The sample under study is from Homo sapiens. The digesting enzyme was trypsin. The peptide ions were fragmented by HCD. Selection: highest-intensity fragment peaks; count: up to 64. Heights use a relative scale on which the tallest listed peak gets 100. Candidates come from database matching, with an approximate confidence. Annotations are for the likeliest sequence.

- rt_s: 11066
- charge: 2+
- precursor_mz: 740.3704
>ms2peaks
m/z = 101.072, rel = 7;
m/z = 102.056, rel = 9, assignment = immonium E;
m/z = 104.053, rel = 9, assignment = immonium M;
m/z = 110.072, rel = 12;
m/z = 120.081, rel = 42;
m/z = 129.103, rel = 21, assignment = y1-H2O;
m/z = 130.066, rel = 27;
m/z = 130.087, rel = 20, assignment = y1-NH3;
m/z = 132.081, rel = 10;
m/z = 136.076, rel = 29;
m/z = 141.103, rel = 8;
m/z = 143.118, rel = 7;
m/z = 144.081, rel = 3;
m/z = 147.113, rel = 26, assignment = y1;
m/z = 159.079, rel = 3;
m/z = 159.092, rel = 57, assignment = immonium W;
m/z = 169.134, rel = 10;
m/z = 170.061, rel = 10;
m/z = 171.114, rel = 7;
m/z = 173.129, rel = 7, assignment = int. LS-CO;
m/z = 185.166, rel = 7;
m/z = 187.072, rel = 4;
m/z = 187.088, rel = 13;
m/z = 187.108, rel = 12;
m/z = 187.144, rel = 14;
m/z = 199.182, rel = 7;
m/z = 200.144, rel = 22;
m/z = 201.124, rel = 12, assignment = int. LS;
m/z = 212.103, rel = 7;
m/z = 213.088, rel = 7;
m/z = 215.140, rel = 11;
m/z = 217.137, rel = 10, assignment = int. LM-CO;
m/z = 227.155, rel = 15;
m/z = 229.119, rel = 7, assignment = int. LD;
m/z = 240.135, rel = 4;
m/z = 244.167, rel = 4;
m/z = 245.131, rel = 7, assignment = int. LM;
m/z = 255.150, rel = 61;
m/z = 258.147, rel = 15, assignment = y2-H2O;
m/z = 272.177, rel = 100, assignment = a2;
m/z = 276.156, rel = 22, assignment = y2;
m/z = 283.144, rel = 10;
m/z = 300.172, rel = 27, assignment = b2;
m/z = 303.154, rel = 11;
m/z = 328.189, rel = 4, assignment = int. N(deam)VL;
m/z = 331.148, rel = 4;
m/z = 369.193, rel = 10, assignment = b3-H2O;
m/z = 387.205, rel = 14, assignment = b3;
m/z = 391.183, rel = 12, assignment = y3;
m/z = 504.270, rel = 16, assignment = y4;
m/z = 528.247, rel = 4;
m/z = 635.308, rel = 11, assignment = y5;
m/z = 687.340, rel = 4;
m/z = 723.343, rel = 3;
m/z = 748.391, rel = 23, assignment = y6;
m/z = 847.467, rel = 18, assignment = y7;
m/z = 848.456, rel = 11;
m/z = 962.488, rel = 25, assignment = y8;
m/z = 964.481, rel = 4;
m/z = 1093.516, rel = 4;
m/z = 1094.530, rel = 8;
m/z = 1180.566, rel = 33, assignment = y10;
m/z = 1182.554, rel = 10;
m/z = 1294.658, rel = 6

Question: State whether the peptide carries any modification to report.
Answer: Yes. To report: deamidation on N5.

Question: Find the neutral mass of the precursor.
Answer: That works out to 1478.726 Da: (m/z − 1.00728) × 2.

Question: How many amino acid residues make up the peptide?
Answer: A total of 12 residues.

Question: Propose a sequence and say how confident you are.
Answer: WLSMN(deam)VLMLDEK [secure]